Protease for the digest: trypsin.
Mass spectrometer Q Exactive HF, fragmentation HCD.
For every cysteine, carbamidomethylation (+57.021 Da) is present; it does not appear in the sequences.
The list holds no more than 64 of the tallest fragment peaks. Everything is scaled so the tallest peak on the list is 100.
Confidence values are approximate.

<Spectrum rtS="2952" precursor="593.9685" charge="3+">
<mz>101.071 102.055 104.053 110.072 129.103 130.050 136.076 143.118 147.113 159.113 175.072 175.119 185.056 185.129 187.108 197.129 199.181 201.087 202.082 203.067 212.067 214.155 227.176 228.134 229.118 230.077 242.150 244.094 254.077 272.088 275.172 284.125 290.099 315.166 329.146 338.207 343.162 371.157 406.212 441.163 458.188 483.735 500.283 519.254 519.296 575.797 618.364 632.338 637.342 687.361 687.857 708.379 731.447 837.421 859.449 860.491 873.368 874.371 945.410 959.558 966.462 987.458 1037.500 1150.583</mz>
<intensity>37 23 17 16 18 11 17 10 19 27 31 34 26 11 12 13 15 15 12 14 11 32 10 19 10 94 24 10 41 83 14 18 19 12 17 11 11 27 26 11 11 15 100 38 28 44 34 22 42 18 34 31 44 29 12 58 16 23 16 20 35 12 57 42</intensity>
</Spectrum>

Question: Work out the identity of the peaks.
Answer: Imm-Q = 101.071 | Imm-E = 102.055 | Imm-H = 110.072 | int. SV-CO = 159.113 | a2 = 175.072 | y1 = 175.119 | b2-H2O = 185.056 | int. LA = 185.129 | int. SV = 187.108 | int. IL-CO = 199.181 | int. AE = 201.087 | b2 = 203.067 | int. QI-CO = 214.155 | int. IL = 227.176 | int. VQ = 228.134 | int. LD = 229.118 | int. QI = 242.150 | b3-H2O = 272.088 | b3 = 290.099 | int. SVQ = 315.166 | b4-H2O = 371.157 | y8²⁺ = 483.735 | y4 = 500.283 | y9²⁺ = 519.254 | y10²⁺ = 575.797 | y11²⁺ = 632.338 | y5 = 637.342 | y12-H2O²⁺ = 687.361 | y12-NH3²⁺ = 687.857 | y6 = 708.379 | y7 = 837.421 | y8 = 966.462 | y9 = 1037.500 | y10 = 1150.583

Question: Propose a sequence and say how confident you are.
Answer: DSSVQILAEEAHPLDR (0.99)
Probable co-eluting peptide: DNVEIVLMQK (2+, m/z 594.82): y1 = 147.113 | b2 = 230.077 | y2 = 275.172 | b3 = 329.146 | y3 = 406.212 | b4 = 458.188 | y4 = 519.296 | y5 = 618.364 | y6 = 731.447 | y7 = 860.491 | y8 = 959.558